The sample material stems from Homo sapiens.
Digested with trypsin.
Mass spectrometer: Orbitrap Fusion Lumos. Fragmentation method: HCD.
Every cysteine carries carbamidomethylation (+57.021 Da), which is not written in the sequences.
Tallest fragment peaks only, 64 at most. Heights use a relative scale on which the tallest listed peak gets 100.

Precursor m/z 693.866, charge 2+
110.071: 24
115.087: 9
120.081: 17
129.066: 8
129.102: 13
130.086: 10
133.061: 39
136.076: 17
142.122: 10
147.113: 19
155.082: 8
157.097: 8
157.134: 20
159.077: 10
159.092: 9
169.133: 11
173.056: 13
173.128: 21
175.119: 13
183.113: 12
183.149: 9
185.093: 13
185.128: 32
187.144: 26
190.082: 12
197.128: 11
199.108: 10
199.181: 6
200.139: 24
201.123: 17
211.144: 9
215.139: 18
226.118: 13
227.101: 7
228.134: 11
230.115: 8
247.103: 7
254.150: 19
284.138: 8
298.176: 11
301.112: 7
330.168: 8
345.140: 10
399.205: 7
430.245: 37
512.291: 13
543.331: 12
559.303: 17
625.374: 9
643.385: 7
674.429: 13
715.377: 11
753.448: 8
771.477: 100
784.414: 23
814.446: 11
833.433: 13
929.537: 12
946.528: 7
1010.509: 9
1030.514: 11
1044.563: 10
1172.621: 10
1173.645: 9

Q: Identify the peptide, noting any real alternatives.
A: LAATSEVGDLPWK
Assignment confidence: 99%
Alternative assignments: none in contention

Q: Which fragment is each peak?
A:
| m/z | ion |
|---|---|
| 129.102 | y1-H2O+ |
| 130.086 | y1-NH3+ |
| 147.113 | y1+ |
| 157.134 | a2+ |
| 159.092 | imm W |
| 185.128 | b2+ |
| 430.245 | y3+ |
| 543.331 | y4+ |
| 715.377 | y6+ |
| 814.446 | y7+ |
| 1030.514 | y9+ |